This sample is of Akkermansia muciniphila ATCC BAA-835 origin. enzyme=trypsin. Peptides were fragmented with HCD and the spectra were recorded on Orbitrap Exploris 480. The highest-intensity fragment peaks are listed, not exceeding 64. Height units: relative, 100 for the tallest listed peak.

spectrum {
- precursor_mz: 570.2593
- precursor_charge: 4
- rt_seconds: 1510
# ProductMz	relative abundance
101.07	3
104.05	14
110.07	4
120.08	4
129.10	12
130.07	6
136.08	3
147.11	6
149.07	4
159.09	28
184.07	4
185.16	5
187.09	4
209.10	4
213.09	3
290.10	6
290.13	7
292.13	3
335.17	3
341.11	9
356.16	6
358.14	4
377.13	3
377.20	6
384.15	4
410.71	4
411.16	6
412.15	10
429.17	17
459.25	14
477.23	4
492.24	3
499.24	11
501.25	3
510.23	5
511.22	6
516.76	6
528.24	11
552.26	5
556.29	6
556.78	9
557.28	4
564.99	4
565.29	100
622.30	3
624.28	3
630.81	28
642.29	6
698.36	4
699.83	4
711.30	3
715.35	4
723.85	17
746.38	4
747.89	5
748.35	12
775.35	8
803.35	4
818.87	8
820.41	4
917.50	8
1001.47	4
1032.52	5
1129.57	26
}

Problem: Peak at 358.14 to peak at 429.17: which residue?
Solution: The gap amounts to 71.03; the matching residue is alanine (A) at residue mass 71.04.

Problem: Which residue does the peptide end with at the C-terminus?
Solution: Lysine (K)

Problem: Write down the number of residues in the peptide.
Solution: The peptide has 19 residues.

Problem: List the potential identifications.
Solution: QNDAVNSCWMPDSHRLNYK
Assignment confidence: 99%

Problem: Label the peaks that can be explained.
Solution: 101.07 = a1; 104.05 = imm(M); 110.07 = imm(H); 129.10 = y1-18; 136.08 = imm(Y); 147.11 = y1; 159.09 = imm(W); 213.09 = internal PD; 290.10 = internal CW; 341.11 = b3-17; 358.14 = b3; 377.13 = internal SCW; 377.20 = y9^3; 411.16 = b4-18; 412.15 = b4-17; 429.17 = b4; 459.25 = y7^2; 510.23 = b5-18; 511.22 = b5-17; 516.76 = y8^2; 528.24 = b5; 556.29 = y9-18^2; 556.78 = y9-17^2; 565.29 = y9^2; 622.30 = y10-17^2; 624.28 = b6-18; 630.81 = y10^2; 642.29 = b6; 711.30 = b18^3; 723.85 = y11^2; 775.35 = y12^2; 818.87 = y13^2; 917.50 = y7; 1032.52 = y8; 1129.57 = y9

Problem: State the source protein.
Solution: Ferredoxin (Amuc_1611, B2ULY7), residues 269 to 287.